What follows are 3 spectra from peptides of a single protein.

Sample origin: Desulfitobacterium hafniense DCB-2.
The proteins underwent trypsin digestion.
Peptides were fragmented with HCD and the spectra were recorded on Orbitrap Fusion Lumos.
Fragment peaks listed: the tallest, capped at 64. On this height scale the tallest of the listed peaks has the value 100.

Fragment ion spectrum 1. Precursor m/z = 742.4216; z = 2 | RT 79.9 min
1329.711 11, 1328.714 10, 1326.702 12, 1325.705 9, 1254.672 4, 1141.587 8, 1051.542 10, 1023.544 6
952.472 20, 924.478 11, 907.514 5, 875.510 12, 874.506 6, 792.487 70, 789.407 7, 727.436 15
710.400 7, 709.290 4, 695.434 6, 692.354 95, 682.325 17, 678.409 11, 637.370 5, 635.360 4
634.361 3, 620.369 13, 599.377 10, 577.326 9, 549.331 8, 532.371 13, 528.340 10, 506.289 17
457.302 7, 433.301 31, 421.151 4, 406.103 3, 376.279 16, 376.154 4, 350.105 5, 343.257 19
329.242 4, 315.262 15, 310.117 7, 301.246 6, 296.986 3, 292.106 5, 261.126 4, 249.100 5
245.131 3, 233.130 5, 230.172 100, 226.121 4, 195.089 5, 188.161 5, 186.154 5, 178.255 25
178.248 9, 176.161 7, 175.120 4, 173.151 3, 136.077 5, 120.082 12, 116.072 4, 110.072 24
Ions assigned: 376.279: y1 | 433.301: y2 | 532.371: y3 | 695.434: y4 | 792.487: y5 | 907.514: y6 | 1141.587: y8 | 343.257: b1 | 506.289: b2 | 577.326: b3 | 692.354: b4 | 789.407: b5 | 952.472: b6 | 1051.542: b7 | 678.409: y4-NH3 | 315.262: a1 | 549.331: a3 | 924.478: a6 | 1023.544: a7 | 233.130: PY-CO internal | 261.126: PY internal | 350.105: M(diox)AD internal | 376.154: DPY internal | 136.077: Y immonium | 230.172: tag ion
Possible sequences: {"(tmt)-IM(diox)ADPYVGK(tmt)": 0.90}

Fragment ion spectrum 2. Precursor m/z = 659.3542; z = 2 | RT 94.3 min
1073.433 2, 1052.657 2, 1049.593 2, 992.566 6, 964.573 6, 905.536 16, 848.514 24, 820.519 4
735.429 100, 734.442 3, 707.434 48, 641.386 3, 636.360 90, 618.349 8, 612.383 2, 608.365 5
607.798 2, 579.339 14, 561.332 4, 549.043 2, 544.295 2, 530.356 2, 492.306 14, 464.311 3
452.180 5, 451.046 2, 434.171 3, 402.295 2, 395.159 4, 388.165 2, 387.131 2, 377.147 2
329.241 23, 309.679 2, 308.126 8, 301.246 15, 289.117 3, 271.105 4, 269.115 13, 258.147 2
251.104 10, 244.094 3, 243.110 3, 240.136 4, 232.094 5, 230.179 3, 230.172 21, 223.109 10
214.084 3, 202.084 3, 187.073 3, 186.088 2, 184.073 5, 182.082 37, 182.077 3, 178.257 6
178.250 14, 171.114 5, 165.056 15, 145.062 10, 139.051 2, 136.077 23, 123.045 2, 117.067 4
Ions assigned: 182.082: y1 | 269.115: y2 | 329.241: b1 | 492.306: b2 | 579.339: b3 | 636.360: b4 | 735.429: b5 | 848.514: b6 | 905.536: b7 | 992.566: b8 | 1049.593: b9 | 251.104: y2-H2O | 308.126: y3-H2O | 395.159: y4-H2O | 452.180: y5-H2O | 561.332: b3-H2O | 618.349: b4-H2O | 301.246: a1 | 464.311: a2 | 608.365: a4 | 707.434: a5 | 820.519: a6 | 964.573: a8 | 117.067: SG-CO internal | 145.062: SG internal | 171.114: LG internal | 184.073: GSG-H2O internal | 202.084: GSG internal | 214.084: SGS-H2O internal | 232.094: SGS internal | 240.136: LGS-H2O internal | 258.147: LGS internal | 289.117: GSGS internal | 136.077: Y immonium | 230.172: tag ion
Possible sequences: {"(tmt)-VYSGVLGSGSY": 0.99}

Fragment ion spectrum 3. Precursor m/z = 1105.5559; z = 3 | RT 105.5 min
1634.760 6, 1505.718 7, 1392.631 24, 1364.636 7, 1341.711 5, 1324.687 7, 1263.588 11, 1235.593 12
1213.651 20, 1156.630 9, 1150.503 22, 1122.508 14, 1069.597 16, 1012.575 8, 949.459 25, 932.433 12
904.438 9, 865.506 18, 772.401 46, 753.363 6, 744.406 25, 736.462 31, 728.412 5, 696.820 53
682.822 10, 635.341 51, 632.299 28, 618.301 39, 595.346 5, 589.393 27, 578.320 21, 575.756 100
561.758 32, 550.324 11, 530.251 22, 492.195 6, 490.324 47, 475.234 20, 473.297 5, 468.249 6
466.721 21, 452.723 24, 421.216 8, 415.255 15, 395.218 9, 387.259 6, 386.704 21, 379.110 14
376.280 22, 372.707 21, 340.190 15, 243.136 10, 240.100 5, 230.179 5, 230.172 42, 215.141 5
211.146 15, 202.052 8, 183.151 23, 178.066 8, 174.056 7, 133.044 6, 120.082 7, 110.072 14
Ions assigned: 376.280: y1 | 490.324: y2 | 589.393: y3 | 736.462: y4 | 865.506: y5 | 1012.575: y6 | 1069.597: y7 | 1156.630: y8 | 1213.651: y9 | 1341.711: y10 | 415.255: b2 | 578.320: b3 | 635.341: b4 | 772.401: b5 | 386.704: b5^2 | 932.433: b6 | 466.721: b6^2 | 1150.503: b7 | 575.756: b7^2 | 1263.588: b8 | 632.299: b8^2 | 1392.631: b9 | 696.820: b9^2 | 1505.718: b10 | 753.363: b10^2 | 1634.760: b11 | 473.297: y2-NH3 | 1324.687: y10-NH3 | 387.259: a2 | 550.324: a3 | 744.406: a5 | 904.438: a6 | 1122.508: a7 | 1235.593: a8 | 1364.636: a9 | 183.151: PL-CO internal | 211.146: PL internal | 215.141: IE-CO internal | 243.136: IE internal | 340.190: IEP internal | 379.110: C(cam)W(diox) internal | 468.249: PLEQ internal | 492.195: C(cam)W(diox)I internal | 110.072: H immonium | 120.082: F immonium | 133.044: C(cam) immonium | 230.172: tag ion
Possible sequences: {"(tmt)-GQYGHC(cam)W(diox)IEIEPLEQGSGFEFVNK(tmt)": 0.90}

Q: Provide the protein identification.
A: Elongation factor G (fusA, B8G1W3).

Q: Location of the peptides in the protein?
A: IMADPYVGK (315-323), VYSGVLGSGSY (329-339), GQYGHCWIEIEPLEQGSGFEFVNK (503-526).

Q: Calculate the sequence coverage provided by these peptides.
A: Covered residues: 44/692 (6%).